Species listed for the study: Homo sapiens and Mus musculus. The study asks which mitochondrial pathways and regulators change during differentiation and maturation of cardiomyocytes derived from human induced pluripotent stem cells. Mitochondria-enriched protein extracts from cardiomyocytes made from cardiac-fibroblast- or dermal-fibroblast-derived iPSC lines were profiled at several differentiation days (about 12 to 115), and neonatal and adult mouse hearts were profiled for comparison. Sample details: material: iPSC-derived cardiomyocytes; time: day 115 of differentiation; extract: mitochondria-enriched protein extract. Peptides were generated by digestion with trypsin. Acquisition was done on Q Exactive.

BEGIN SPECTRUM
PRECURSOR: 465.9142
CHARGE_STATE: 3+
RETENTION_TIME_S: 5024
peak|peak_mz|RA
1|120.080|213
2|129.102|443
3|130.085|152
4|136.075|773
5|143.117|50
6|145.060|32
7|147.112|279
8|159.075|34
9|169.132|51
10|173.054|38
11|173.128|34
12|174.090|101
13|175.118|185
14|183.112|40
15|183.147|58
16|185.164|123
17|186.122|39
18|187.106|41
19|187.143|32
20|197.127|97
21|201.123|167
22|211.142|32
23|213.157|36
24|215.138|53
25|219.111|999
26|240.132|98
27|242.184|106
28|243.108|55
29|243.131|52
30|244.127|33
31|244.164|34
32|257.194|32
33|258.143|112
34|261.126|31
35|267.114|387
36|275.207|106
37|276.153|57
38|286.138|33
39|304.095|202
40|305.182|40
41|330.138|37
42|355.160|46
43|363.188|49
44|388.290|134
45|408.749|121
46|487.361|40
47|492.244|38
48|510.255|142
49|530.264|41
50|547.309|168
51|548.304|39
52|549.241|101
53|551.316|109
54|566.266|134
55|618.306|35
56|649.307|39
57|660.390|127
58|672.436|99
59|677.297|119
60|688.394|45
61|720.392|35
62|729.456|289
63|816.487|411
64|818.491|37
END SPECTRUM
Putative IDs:
- YMGDLSGGQVLKK (99%)
Modified residues: none
Formula: C61H102N16O19S
Calculated mass: 1394.7228 Da
Mass error: -1.4 ppm
Explained intensity: 49%
Order not shown by the fragments: Y1-M2, G3-L5, G8-Q9
Annotated peaks: 147.112 = y1; 275.207 = y2; 388.290 = y3; 487.361 = y4; 672.436 = y6; 729.456 = y7; 816.487 = y8; 408.749 = y8++; 551.316 = y11++; 129.102 = y1-H2O; 130.085 = y1-NH3; 257.194 = y2-H2O; 267.114 = a2; 240.132 = internal LSG-H2O; 243.108 = internal GGQ; 258.143 = internal LSG; 286.138 = internal GDL; 304.095 = internal MGD; 330.138 = internal SGGQ; 136.075 = Imm-Y